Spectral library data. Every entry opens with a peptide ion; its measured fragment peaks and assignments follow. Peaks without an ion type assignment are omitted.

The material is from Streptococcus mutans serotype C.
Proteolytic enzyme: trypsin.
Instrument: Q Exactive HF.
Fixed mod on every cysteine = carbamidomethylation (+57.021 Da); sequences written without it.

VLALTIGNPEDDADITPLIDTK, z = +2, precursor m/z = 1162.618
mz 185.128, relInt 0.06, ion internal-LA
mz 185.165, relInt 0.16, ion a(2)
mz 213.159, relInt 0.29, ion b(2)
mz 215.140, relInt 0.14, ion internal-LT
mz 227.104, relInt 0.04, ion internal-PE
mz 248.160, relInt 0.18, ion y(2)
mz 268.165, relInt 0.09, ion internal-ALT-18
mz 284.196, relInt 0.47, ion b(3)
mz 286.177, relInt 0.07, ion internal-ALT
mz 363.188, relInt 0.22, ion y(3)
mz 385.246, relInt 0.07, ion internal-LTIG
mz 439.257, relInt 0.15, ion internal-PLID
mz 457.156, relInt 0.05, ion internal-PEDD
mz 476.274, relInt 0.08, ion y(4)
mz 480.316, relInt 0.39, ion b(5)-18
mz 498.326, relInt 0.05, ion b(5)
mz 643.223, relInt 0.14, ion internal-PEDDAD
mz 650.421, relInt 0.05, ion b(7)-18
mz 668.396, relInt 0.07, ion y(6)-18
mz 686.406, relInt 1.00, ion y(6)
mz 787.459, relInt 0.28, ion y(7)
mz 900.539, relInt 0.15, ion y(8)
mz 1086.595, relInt 0.16, ion y(10)
mz 1201.613, relInt 0.15, ion y(11)
mz 1525.733, relInt 0.05, ion y(14)-17
mz 1542.752, relInt 0.56, ion y(14)
mz 1656.782, relInt 0.07, ion y(15)
mz 1713.797, relInt 0.28, ion y(16)
Match confidence: 98%

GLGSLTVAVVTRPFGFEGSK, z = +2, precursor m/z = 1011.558
mz 143.118, relInt 0.05, ion a(2)
mz 147.113, relInt 0.04, ion y(1)
mz 171.113, relInt 0.14, ion b(2)
mz 200.140, relInt 0.09, ion a(3)
mz 228.134, relInt 0.10, ion b(3)
mz 291.167, relInt 0.20, ion y(3)
mz 297.155, relInt 0.17, ion b(4)-18
mz 315.166, relInt 0.13, ion b(4)
mz 400.257, relInt 0.09, ion a(5)
mz 410.241, relInt 0.12, ion b(5)-18
mz 420.210, relInt 0.09, ion y(4)
mz 428.254, relInt 0.04, ion b(5)
mz 511.288, relInt 0.12, ion b(6)-18
mz 610.355, relInt 0.13, ion b(7)-18
mz 681.395, relInt 0.10, ion b(8)-18
mz 797.930, relInt 0.05, ion y(15)^2
mz 868.422, relInt 0.24, ion y(8)
mz 1002.538, relInt 0.04, ion p-18^2
mz 1024.513, relInt 0.11, ion y(9)
mz 1125.568, relInt 0.25, ion y(10)
mz 1154.682, relInt 0.13, ion b(12)
mz 1224.640, relInt 0.52, ion y(11)
mz 1323.707, relInt 0.43, ion y(12)
mz 1394.741, relInt 1.00, ion y(13)
mz 1493.810, relInt 0.42, ion y(14)
mz 1594.863, relInt 0.48, ion y(15)
mz 1707.928, relInt 0.09, ion y(16)
Match confidence: 99%

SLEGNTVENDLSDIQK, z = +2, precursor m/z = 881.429
mz 173.128, relInt 1.00, ion a(2)
mz 201.124, relInt 0.52, ion b(2)
mz 257.161, relInt 0.12, ion y(2)-18
mz 275.169, relInt 0.11, ion y(2)
mz 388.254, relInt 0.14, ion y(3)
mz 703.393, relInt 0.13, ion y(6)
mz 818.415, relInt 0.11, ion y(7)
mz 932.470, relInt 0.38, ion y(8)
mz 1061.510, relInt 0.67, ion y(9)
mz 1160.567, relInt 0.17, ion y(10)
mz 1261.615, relInt 0.16, ion y(11)
mz 1432.665, relInt 0.12, ion y(13)
Match confidence: 99%